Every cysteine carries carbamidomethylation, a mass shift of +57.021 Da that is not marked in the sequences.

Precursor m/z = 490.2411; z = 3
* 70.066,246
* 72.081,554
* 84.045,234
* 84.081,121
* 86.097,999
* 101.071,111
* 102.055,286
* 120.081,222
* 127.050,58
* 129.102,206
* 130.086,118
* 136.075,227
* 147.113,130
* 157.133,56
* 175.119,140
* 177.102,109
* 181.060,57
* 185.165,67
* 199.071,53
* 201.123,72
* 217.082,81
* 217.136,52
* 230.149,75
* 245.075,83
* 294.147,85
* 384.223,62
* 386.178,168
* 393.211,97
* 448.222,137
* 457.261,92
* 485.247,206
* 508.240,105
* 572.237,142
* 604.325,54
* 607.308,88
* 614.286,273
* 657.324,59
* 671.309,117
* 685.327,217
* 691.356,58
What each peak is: 86.10 = Imm-L/I | 72.08 = Imm-V | 102.06 = Imm-E | 614.29 = b5 | 84.05 = Imm-E-H2O | 136.08 = Imm-Y | 685.33 = b6 | 485.25 = b4 | 129.10 = y1-H2O | 386.18 = b3 | 572.24 = y4 | 147.11 = y1 | 84.08 = Imm-K-NH3 | 130.09 = y1-NH3 | 671.31 = y5 | 508.24 = y4-CH4SO | 393.21 = y3-CH4SO | 607.31 = y5-CH4SO | 294.15 = y2 | 230.15 = y2-CH4SO
Proposed peptide: RDNVEALVDYM(ox)K 0.99
PTMs: oxidation on M11
Monoisotopic mass: 1467.7028 Da
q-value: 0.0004
Observed mass: 1467.701 Da

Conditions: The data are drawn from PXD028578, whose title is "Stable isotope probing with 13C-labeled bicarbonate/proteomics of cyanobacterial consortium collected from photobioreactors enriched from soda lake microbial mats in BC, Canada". The specimen is from Phormidium sp. OSCR. The protease used was trypsin. Instrument and fragmentation method: Q Exactive, HCD.